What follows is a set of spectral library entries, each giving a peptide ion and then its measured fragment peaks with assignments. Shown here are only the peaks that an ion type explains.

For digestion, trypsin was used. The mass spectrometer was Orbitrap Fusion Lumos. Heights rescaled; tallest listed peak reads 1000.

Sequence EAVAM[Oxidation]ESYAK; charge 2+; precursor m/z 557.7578
#1 102.055 / 52 [a1]
#2 129.102 / 70 [y1-H2O]
#3 130.086 / 47 [y1-NH3]
#4 136.075 / 18 [imm. Y]
#5 143.118 / 105 [internal-AV-CO]
#6 147.113 / 112 [y1]
#7 171.113 / 65 [internal-AV]
#8 173.092 / 290 [a2]
#9 183.076 / 187 [b2-H2O]
#10 200.139 / 21 [y2-H2O]
#11 201.087 / 346 [b2]
#12 218.150 / 127 [y2]
#13 219.079 / 67 [internal-AM[Oxidation]]
#14 277.084 / 46 [internal-M[Oxidation]E]
#15 282.144 / 225 [b3-H2O]
#16 300.154 / 42 [b3]
#17 348.120 / 43 [internal-AM[Oxidation]E]
#18 353.182 / 164 [b4-H2O]
#19 362.135 / 26 [internal-ESY-H2O]
#20 380.145 / 15 [internal-ESY]
#21 381.212 / 118 [y3]
#22 435.155 / 23 [internal-AM[Oxidation]ES]
#23 447.190 / 16 [internal-VAM[Oxidation]E]
#24 468.244 / 214 [y4]
#25 500.217 / 41 [b5-H2O]
#26 579.278 / 51 [y5-H2O]
#27 597.288 / 340 [y5]
#28 680.323 / 255 [y6-CH4SO]
#29 744.322 / 464 [y6]
#30 751.360 / 735 [y7-CH4SO]
#31 797.347 / 40 [y7-H2O]
#32 815.358 / 1000 [y7]
#33 850.429 / 243 [y8-CH4SO]
#34 914.425 / 225 [y8]
#35 985.455 / 15 [y9]
Confidence: 99%

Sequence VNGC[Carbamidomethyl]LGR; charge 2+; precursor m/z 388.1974
#1 112.087 / 36 [imm. R-NH3]
#2 133.043 / 56 [imm. C(cam)]
#3 157.108 / 24 [y1-H2O]
#4 158.092 / 65 [y1-NH3]
#5 172.071 / 61 [internal-NG]
#6 175.119 / 234 [y1]
#7 186.124 / 58 [a2]
#8 197.092 / 113 [b2-NH3]
#9 214.119 / 60 [b2]
#10 215.114 / 65 [y2-NH3]
#11 218.060 / 102 [internal-GC[Carbamidomethyl]]
#12 232.140 / 210 [y2]
#13 246.125 / 49 [internal-C[Carbamidomethyl]L-CO]
#14 271.140 / 70 [b3]
#15 274.119 / 36 [internal-C[Carbamidomethyl]L]
#16 328.197 / 73 [y3-NH3]
#17 331.141 / 39 [internal-GC[Carbamidomethyl]L]
#18 332.102 / 61 [internal-NGC[Carbamidomethyl]]
#19 345.223 / 262 [y3]
#20 505.253 / 120 [y4]
#21 545.250 / 35 [y5-NH3]
#22 562.276 / 864 [y5]
#23 659.292 / 600 [y6-NH3]
#24 676.317 / 1000 [y6]
Confidence: 99%

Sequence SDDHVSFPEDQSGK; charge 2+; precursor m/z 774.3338
#1 110.071 / 272 [imm. H]
#2 129.102 / 122 [y1-H2O]
#3 130.085 / 35 [y1-NH3]
#4 147.112 / 68 [y1]
#5 186.122 / 45 [y2-H2O]
#6 204.134 / 165 [y2]
#7 209.139 / 64 [internal-HV-CO]
#8 225.099 / 85 [internal-DH-CO]
#9 227.102 / 39 [internal-PE]
#10 237.136 / 71 [internal-HV]
#11 244.090 / 28 [internal-DQ]
#12 253.093 / 144 [internal-DH]
#13 291.165 / 203 [y3]
#14 342.129 / 113 [internal-PED]
#15 352.161 / 68 [internal-DHV]
#16 401.213 / 53 [y4-H2O]
#17 402.196 / 202 [y4-NH3]
#18 419.223 / 165 [y4]
#19 427.156 / 579 [a4]
#20 437.141 / 62 [b4-H2O]
#21 455.151 / 783 [b4]
#22 470.187 / 95 [internal-PEDQ]
#23 526.225 / 291 [a5]
#24 534.251 / 170 [y5]
#25 536.206 / 67 [b5-H2O]
#26 554.219 / 370 [b5]
#27 557.220 / 61 [internal-PEDQS]
#28 623.240 / 142 [b6-H2O]
#29 641.249 / 197 [b6]
#30 663.290 / 58 [y6]
#31 743.317 / 49 [y7-NH3]
#32 760.344 / 1000 [y7]
#33 770.308 / 251 [b7-H2O]
#34 788.314 / 145 [b7]
#35 889.397 / 33 [y8-H2O]
#36 907.419 / 161 [y8]
#37 976.443 / 27 [y9-H2O]
#38 977.419 / 26 [y9-NH3]
#39 994.444 / 712 [y9]
#40 1093.516 / 260 [y10]
#41 1129.440 / 46 [b10]
#42 1230.571 / 49 [y11]
#43 1345.596 / 65 [y12]
Confidence: 99%

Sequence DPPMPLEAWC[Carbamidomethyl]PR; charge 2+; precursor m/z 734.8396
#1 159.092 / 20 [imm. W]
#2 175.118 / 17 [y1]
#3 183.148 / 38 [internal-PL-CO]
#4 185.092 / 208 [a2]
#5 201.105 / 62 [internal-PM-CO]
#6 211.143 / 26 [internal-PL]
#7 213.086 / 139 [b2]
#8 229.100 / 27 [internal-PM]
#9 255.145 / 23 [y2-NH3]
#10 272.171 / 38 [y2]
#11 292.129 / 149 [b3-H2O]
#12 310.139 / 302 [b3]
#13 326.152 / 19 [internal-PPM]
#14 340.187 / 19 [internal-PLE]
#15 411.224 / 21 [internal-PLEA]
#16 413.187 / 14 [a4]
#17 415.173 / 16 [y3-NH3]
#18 432.202 / 30 [y3]
#19 441.178 / 91 [b4]
#20 597.297 / 11 [internal-PLEAW]
#21 618.278 / 39 [y4]
#22 689.317 / 126 [y5]
#23 757.332 / 11 [internal-PLEAWC[Carbamidomethyl]]
#24 818.361 / 113 [y6]
#25 931.443 / 69 [y7]
#26 1011.461 / 12 [y8-NH3]
#27 1028.495 / 1000 [y8]
#28 1159.540 / 117 [y9]
#29 1256.587 / 418 [y10]
#30 1353.640 / 107 [y11]
Confidence: 99%

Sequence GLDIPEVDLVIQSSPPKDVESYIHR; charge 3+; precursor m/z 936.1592
#1 136.076 / 37 [imm. Y]
#2 143.118 / 319 [a2]
#3 158.092 / 44 [y1-NH3]
#4 171.113 / 283 [b2]
#5 175.119 / 87 [y1]
#6 199.108 / 88 [internal-PE-CO]
#7 201.123 / 190 [internal-LD-CO]
#8 227.102 / 207 [internal-PE]
#9 229.117 / 62 [internal-LD]
#10 286.139 / 969 [b3]
#11 312.178 / 50 [y2]
#12 323.206 / 35 [internal-PPK]
#13 326.171 / 174 [internal-DIP]
#14 328.186 / 129 [internal-VDL]
#15 371.229 / 149 [a4]
#16 399.221 / 31 [b4]
#17 427.256 / 44 [internal-VDLV]
#18 441.198 / 273 [internal-PEVD]
#19 441.267 / 44 [internal-DLVI]
#20 455.213 / 44 [internal-DIPE]
#21 457.229 / 29 [internal-EVDL]
#22 554.282 / 270 [internal-PEVDL]
#23 653.350 / 239 [internal-PEVDLV]
#24 675.360 / 103 [y5]
#25 804.401 / 74 [y6]
#26 903.468 / 207 [y7]
#27 919.468 / 48 [y16-NH3^2+]
#28 1018.502 / 44 [y8]
#29 1146.586 / 30 [y9]
#30 1196.114 / 50 [y21-NH3^2+]
#31 1243.640 / 167 [y10]
#32 1322.700 / 69 [y11-H2O]
#33 1340.693 / 1000 [y11]
#34 1427.723 / 189 [y12]
#35 1514.757 / 257 [y13]
#36 1625.789 / 87 [y14-NH3]
#37 1642.820 / 127 [y14]
#38 1755.905 / 253 [y15]
#39 1968.059 / 133 [y17]
#40 2083.078 / 215 [y18]
#41 2182.149 / 191 [y19]
#42 2408.240 / 760 [y21]
Confidence: 99%